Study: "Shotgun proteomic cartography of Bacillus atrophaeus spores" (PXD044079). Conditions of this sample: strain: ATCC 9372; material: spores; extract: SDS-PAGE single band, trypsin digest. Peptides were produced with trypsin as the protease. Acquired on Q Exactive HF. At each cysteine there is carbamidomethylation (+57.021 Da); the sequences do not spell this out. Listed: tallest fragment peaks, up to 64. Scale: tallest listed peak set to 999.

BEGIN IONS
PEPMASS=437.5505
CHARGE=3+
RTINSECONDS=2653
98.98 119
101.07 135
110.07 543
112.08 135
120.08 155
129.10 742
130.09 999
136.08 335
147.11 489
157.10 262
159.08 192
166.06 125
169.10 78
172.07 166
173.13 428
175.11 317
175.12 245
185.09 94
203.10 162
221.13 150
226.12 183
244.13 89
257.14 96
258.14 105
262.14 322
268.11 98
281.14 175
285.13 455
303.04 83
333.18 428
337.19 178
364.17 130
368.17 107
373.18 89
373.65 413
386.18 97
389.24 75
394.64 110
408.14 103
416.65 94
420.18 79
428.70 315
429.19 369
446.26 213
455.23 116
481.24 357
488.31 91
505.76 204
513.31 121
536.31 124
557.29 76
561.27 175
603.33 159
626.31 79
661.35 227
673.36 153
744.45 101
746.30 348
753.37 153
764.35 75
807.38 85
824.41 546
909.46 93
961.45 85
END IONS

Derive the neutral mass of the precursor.
The neutral mass is 1309.630 Da, from (m/z − 1.00728) × 3.

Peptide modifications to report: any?
No, there is none to report.

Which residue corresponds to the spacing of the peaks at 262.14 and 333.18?
Observed difference: 71.04. Matching residue: alanine (A). Residue mass: 71.04.

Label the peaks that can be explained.
y1 +K	147.11
y2 +D	262.14
y3 +A	333.18
y4 +I	446.26
y6 +SQ	661.35
y7 +Y	824.41
y8^2 +H	481.24
b2 +TT	203.10
y1-H2O	129.10
y1-NH3	130.09
y2-H2O	244.13
y5-NH3	557.29
y7-NH3	807.38
b2-H2O	185.09
a2	175.11
FH-CO internal	257.14
FH internal	285.13
TFH internal	386.18
immonium Q	101.07
immonium H	110.07
immonium F	120.08
immonium Y	136.08

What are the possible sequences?
TTFHYSQIADK (99%)

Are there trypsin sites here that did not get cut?
Missed sites: 0.

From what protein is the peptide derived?
Exporter (BATR1942_02105, A0ABM5LUN2), residues 424 to 434.

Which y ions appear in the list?
y1, y2, y3, y4, y6, y7 and y8.

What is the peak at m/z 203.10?
For m/z 203.10, the assignment is b2: the first 2 residues (TT), charge 1+.